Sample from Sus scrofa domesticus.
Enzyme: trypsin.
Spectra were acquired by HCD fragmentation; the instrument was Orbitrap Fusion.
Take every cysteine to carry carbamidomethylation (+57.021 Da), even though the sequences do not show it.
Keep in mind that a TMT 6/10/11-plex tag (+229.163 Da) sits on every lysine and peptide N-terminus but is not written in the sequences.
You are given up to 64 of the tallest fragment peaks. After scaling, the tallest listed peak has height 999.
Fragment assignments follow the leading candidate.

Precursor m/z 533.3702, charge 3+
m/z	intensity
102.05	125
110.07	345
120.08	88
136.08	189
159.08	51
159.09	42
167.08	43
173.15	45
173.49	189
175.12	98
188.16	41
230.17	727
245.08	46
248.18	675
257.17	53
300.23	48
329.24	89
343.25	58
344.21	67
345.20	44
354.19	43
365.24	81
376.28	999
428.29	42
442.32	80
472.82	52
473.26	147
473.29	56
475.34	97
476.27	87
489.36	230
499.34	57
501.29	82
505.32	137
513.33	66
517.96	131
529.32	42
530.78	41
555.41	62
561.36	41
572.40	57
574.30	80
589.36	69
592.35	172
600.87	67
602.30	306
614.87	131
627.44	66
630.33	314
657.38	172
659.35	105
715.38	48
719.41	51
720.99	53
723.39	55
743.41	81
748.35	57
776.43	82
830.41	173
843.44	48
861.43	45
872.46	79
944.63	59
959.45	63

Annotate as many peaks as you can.
y1+ at 376.28 | y4+ at 944.63 | y4++ at 472.82 | b1+ at 343.25 | b2+ at 442.32 | b3+ at 555.41 | cleaved tag at 230.17

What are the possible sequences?
IVLVPNKK
Conf.: very high

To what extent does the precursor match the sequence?
Error -0.7 ppm vs. calculated m/z 533.3706.

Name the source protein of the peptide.
Cytochrome P450 family 27 subfamily A member 1 (CYP27A1, I3LAB7), residues 564 to 571 (shared; other genes: 1).

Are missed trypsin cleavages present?
The peptide has 1, after K7.

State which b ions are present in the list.
b1, b2 and b3.